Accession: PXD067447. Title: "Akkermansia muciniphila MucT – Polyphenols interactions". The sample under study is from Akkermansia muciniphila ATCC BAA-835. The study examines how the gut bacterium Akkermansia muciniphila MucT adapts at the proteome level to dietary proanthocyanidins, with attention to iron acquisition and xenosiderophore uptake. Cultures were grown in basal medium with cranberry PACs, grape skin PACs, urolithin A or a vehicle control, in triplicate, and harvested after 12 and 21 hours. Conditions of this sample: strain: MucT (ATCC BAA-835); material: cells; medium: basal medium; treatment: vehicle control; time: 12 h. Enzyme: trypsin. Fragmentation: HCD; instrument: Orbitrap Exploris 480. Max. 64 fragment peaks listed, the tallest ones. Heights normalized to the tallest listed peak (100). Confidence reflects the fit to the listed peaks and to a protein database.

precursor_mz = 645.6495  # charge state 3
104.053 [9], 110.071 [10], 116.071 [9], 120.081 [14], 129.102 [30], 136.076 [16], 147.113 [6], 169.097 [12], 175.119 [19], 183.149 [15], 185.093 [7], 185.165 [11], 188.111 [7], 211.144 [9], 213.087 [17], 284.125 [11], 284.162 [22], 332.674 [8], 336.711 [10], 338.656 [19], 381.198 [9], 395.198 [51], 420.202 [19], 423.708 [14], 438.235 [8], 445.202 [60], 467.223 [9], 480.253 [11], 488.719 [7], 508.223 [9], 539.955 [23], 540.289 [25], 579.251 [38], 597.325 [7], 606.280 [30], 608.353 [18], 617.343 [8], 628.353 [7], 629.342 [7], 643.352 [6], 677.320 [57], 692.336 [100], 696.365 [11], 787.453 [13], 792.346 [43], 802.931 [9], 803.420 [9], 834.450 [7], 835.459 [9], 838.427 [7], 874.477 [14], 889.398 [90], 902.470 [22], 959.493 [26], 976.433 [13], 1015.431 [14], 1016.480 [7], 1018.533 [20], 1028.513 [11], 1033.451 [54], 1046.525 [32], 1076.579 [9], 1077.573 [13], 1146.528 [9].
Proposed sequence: SGRYDLPLGSPDAWMNR
Probability correct: 0.90
Modified residues: none
Chemical formula: C84H127N25O26S
Monoisotopic mass: 1933.9105 Da
Precursor mass error: +8.4 ppm
Intensity explained: 68%
Protein match: Sialate O-acetylesterase domain-containing protein (Amuc_0837, B2UQD5)
Location: 308-324
Protein's organism: Akkermansia muciniphila
Neutral mass: 1933.927 Da
Order not shown by the fragments: S1-D5, M15-N16
Labelled peaks:
ion	m/z
immonium M	104.053
immonium Y	136.076
y1	175.119
internal LP-CO	183.149
internal SP	185.093
internal LP	211.144
internal PD	213.087
internal PDA	284.125
b7²⁺	395.198
y3	420.202
y7²⁺	445.202
b9²⁺	480.253
y8²⁺	488.719
y9-H2O²⁺	508.223
b5	579.251
y4	606.280
y5	677.320
b6	692.336
y6	792.346
a8	874.477
y7	889.398
b8	902.470
b9	959.493
y8	976.433
y9-H2O	1015.431
a10	1018.533
b10-H2O	1028.513
y9	1033.451
b10	1046.525
y10	1146.528